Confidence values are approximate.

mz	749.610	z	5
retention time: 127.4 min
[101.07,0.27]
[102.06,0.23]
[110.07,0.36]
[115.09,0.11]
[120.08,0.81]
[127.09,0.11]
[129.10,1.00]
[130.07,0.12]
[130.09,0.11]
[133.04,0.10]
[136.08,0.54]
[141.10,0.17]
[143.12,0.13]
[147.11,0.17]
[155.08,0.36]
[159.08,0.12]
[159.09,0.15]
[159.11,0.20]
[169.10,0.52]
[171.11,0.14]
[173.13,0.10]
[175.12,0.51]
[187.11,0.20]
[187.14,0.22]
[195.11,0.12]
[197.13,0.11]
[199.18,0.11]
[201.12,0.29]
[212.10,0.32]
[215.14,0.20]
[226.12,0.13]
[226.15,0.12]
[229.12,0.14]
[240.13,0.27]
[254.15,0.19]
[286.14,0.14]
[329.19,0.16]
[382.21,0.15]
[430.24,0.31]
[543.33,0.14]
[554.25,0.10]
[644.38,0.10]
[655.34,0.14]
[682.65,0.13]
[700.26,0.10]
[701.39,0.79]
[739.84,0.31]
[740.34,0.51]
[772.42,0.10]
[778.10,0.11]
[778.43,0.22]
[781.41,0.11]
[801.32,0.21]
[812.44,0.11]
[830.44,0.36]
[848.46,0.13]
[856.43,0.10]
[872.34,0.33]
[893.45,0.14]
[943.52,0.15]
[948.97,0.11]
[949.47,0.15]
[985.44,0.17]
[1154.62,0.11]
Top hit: VSAPGVQGDVKGPQVALKGSRVDIETPNLEGTLTGPR picked at isotope +1 - 90%
PTMs: none
Formula: C161H272N48O54
Calculated mass: 3742.0014 Da
Protein: Neuroblast differentiation-associated protein AHNAK (AHNAK, Q09666)
Protein positions: 520-556
Organism: Homo sapiens
Peak annotations:
[101.07,0.27] <immonium Q>
[102.06,0.23] <immonium E>
[110.07,0.36] <?>
[115.09,0.11] <?>
[120.08,0.81] <?>
[127.09,0.11] <?>
[129.10,1.00] <?>
[130.07,0.12] <?>
[130.09,0.11] <?>
[133.04,0.10] <?>
[136.08,0.54] <?>
[141.10,0.17] <?>
[143.12,0.13] <?>
[147.11,0.17] <?>
[155.08,0.36] <?>
[159.08,0.12] <?>
[159.09,0.15] <?>
[159.11,0.20] <a2>
[169.10,0.52] <b2-H2O>
[171.11,0.14] <?>
[173.13,0.10] <?>
[175.12,0.51] <y1>
[187.11,0.20] <b2>
[187.14,0.22] <?>
[195.11,0.12] <?>
[197.13,0.11] <?>
[199.18,0.11] <?>
[201.12,0.29] <?>
[212.10,0.32] <?>
[215.14,0.20] <?>
[226.12,0.13] <internal-APG>
[226.15,0.12] <?>
[229.12,0.14] <?>
[240.13,0.27] <b3-H2O>
[254.15,0.19] <internal-PGV>
[286.14,0.14] <?>
[329.19,0.16] <y3>
[382.21,0.15] <internal-PGVQ>
[430.24,0.31] <y4>
[543.33,0.14] <y5>
[554.25,0.10] <?>
[644.38,0.10] <y6>
[655.34,0.14] <?>
[682.65,0.13] <?>
[700.26,0.10] <?>
[701.39,0.79] <y7>
[739.84,0.31] <?>
[740.34,0.51] <?>
[772.42,0.10] <?>
[778.10,0.11] <?>
[778.43,0.22] <?>
[781.41,0.11] <?>
[801.32,0.21] <?>
[812.44,0.11] <y8-H2O>
[830.44,0.36] <y8>
[848.46,0.13] <?>
[856.43,0.10] <?>
[872.34,0.33] <?>
[893.45,0.14] <b10-NH3>
[943.52,0.15] <y9>
[948.97,0.11] <?>
[949.47,0.15] <?>
[985.44,0.17] <?>
[1154.62,0.11] <y11>

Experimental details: The sample analysed here came from Homo sapiens. Experimental condition: material: peripheral blood mononuclear cells; treatment: untreated control; extract: nuclear proteins; method: Q Exactive LC-MS/MS. Proteins were cut into peptides with trypsin. Peptide fragmentation: HCD.